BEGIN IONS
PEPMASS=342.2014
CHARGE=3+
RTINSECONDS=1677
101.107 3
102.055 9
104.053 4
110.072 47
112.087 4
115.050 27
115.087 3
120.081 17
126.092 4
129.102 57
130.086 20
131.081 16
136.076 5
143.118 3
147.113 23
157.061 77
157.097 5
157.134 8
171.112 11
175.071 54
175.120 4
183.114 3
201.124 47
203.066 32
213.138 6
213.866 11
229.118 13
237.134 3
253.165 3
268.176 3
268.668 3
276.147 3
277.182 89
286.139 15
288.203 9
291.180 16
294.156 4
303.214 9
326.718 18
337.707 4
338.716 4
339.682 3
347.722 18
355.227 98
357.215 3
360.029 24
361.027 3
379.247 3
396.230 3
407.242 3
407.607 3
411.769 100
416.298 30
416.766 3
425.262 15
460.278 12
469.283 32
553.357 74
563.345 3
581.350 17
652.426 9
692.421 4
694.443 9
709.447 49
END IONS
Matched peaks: [(101.107, "immonium K"), (110.072, "immonium H"), (112.087, "immonium R-17"), (129.102, "y1-18"), (130.086, "y1-17"), (143.118, "int. LG-28"), (147.113, "y1"), (157.097, "int. GV"), (171.112, "int. LG"), (175.071, "a2"), (201.124, "int. DL-28"), (203.066, "b2"), (229.118, "int. DL"), (237.134, "int. VH"), (268.668, "y4-17(2+)"), (277.182, "y4(2+)"), (286.139, "int. DLG"), (294.156, "int. GVH"), (303.214, "y2"), (326.718, "y5(2+)"), (355.227, "y6(2+)"), (407.242, "int. LGVH"), (411.769, "y7(2+)"), (416.298, "y3"), (460.278, "y8-18(2+)"), (469.283, "y8(2+)"), (553.357, "y4"), (652.426, "y5"), (692.421, "y6-17"), (709.447, "y6")]
Matches:
- SDLGVHLRK | 99%
Mods: none | Formula: C44H77N15O13 | Calculated mass: 1023.5825 Da | Precursor error: -0.2 ppm | Share of listed intensity explained: 72% | Bond coverage: 8 of 8 | Taxon: Mus musculus | Observed mass: 1023.582 Da

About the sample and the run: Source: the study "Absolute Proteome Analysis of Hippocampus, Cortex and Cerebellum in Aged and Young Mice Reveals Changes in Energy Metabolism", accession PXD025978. Sample from Mus musculus. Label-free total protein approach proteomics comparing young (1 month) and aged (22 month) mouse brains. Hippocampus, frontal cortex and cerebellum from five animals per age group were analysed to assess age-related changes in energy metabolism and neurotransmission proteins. Sample conditions: strain: C57BL/10J; extract: SDS lysate, MED FASP LysC and trypsin digest. The protein sample was treated with trypsin for digestion. The instrument was Q Exactive HF, and the fragmentation method was HCD.